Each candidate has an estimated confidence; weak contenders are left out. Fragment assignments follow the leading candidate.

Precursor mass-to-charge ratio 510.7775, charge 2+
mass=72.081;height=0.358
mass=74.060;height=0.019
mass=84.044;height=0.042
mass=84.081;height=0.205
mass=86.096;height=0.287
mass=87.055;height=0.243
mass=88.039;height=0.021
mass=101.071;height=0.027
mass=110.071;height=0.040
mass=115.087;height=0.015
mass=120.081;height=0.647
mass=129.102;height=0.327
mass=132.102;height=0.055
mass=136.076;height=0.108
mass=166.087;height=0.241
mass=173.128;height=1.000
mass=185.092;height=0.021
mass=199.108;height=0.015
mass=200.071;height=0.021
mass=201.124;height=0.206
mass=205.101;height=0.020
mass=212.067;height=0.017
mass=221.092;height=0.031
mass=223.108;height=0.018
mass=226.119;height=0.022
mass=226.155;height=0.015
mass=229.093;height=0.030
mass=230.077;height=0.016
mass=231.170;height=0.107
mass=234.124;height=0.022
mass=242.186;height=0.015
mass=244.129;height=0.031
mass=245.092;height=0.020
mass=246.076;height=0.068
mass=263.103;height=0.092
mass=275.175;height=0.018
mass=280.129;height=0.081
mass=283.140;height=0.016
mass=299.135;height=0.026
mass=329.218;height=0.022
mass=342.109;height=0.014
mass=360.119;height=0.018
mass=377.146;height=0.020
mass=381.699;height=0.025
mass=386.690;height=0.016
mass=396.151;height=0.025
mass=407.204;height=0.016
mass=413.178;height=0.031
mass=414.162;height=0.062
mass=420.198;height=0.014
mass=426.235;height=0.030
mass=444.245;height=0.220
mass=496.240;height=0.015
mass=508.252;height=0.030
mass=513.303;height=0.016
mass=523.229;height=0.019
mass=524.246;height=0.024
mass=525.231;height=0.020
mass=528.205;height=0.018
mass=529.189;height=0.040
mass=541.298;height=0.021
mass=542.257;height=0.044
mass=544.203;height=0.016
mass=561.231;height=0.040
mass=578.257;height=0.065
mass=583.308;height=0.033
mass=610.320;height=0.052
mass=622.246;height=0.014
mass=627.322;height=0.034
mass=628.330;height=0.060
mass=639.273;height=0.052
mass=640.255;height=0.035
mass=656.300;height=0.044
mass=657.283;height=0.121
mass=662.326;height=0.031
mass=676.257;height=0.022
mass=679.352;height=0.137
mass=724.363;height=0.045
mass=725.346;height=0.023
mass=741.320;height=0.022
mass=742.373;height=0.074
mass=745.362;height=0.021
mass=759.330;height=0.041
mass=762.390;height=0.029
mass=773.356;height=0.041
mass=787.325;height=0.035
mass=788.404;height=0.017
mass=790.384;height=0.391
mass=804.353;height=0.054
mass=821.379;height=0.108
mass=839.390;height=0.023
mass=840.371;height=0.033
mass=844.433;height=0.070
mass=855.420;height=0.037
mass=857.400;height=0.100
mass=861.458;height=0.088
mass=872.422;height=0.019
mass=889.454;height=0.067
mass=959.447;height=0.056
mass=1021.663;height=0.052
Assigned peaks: y1+ +L at 132.102, y2+ +V at 231.170, y5+ +PGQ at 513.303, b3+ +YSR at 407.204, b4+ +T at 508.252, b6+ +PG at 662.326, b7+ +Q at 790.384, b8+ +V at 889.454, b7-NH3+ at 773.356, b7-H2O++ at 386.690, b8-NH3+ at 872.422, a2+ at 223.108, a7+ at 762.390, a8+ at 861.458, PGQ internal at 283.140, V immonium at 72.081, T immonium at 74.060, Q-NH3 immonium at 84.044, L/I immonium at 86.096, Q immonium at 101.071, Y immonium at 136.076
Match: YSRTPGQVL (secure)
Modifications: none
Elemental formula: C45H73N13O14
Error: +0.4 ppm
Explained intensity: 24%
Source protein: Serine/threonine-protein kinase greatwall (MASTL, Q96GX5)
Protein positions: 204-212
Probably co-isolated: SLKDPSNNF (2+, m/z 511.25): y1+ at 166.087, b2+ at 201.124, y2+ at 280.129, b3+ at 329.218, b4+ at 444.245, b5+ at 541.298, y5+ at 578.257, b6+ at 628.330, b7+ at 742.373, y7+ at 821.379

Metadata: Organisms in this study: Homo sapiens and Human immunodeficiency virus 1. Sample details: strain: CD4.221-C*12:02; material: B lymphoblastoid cells; treatment: HIV-1 NL4-3 PolV472A infection; genotype: virus Pol V472A mutant; time: 3 days post infection; extract: HLA class I peptides (W6/32 immunoprecipitation); fraction: even fraction pool. Sample preparation did not include digestion with a protease. MS instrument: Q Exactive HF.